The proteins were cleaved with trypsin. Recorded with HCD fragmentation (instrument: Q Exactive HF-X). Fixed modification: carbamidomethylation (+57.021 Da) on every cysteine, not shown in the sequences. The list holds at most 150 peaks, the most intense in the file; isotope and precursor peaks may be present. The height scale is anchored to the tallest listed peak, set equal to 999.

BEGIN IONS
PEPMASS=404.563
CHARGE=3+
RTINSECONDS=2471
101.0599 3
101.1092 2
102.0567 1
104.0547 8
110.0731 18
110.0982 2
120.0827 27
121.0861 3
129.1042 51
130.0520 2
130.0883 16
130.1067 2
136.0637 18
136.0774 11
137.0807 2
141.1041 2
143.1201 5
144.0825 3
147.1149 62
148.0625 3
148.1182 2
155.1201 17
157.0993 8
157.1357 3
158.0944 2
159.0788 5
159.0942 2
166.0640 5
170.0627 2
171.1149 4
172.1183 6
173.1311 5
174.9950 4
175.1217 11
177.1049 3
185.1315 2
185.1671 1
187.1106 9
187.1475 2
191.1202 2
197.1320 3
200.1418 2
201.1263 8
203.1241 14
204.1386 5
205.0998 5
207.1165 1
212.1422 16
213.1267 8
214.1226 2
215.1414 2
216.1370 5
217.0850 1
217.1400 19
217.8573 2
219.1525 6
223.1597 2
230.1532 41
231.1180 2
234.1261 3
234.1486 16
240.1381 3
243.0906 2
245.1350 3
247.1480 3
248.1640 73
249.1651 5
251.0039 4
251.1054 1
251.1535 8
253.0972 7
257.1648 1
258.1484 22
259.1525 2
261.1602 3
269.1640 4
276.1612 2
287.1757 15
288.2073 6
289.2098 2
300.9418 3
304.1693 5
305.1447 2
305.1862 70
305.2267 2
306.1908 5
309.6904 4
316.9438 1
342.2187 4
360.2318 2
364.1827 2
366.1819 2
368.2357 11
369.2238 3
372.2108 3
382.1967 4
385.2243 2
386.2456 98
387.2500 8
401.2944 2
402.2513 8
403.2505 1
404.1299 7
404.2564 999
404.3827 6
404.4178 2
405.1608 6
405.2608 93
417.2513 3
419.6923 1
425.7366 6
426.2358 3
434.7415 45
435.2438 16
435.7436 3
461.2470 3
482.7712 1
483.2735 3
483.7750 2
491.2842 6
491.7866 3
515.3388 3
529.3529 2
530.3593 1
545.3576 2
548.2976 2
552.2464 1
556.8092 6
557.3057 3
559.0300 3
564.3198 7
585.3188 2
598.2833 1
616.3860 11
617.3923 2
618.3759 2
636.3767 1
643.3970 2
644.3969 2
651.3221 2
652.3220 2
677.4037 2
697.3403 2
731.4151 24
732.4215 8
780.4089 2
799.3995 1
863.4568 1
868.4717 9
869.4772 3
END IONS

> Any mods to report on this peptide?
No.

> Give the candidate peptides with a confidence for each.
VMIHDTLNIR
Reliability: very high, 99%

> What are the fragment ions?
175.1217: y1+
288.2073: y2+
402.2513: y3+
515.3388: y4+
616.3860: y5+
731.4151: y6+
868.4717: y7+
434.7415: y7++
491.2842: y8++
556.8092: y9++
231.1180: b2+
697.3403: b6+
158.0944: y1-NH3+
385.2243: y3-NH3+
425.7366: y7-H2O++
482.7712: y8-NH3++
548.2976: y9-NH3++
203.1241: a2+
104.0547: imm. M
110.0731: imm. H
289.2098: y2+ isotope
403.2505: y3+ isotope
426.2358: y7-H2O++ isotope
435.2438: y7++ isotope
435.7436: y7++ 2nd isotope
491.7866: y8++ isotope
557.3057: y9++ isotope
617.3923: y5+ isotope
732.4215: y6+ isotope
869.4772: y7+ isotope

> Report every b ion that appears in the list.
b2 and b6.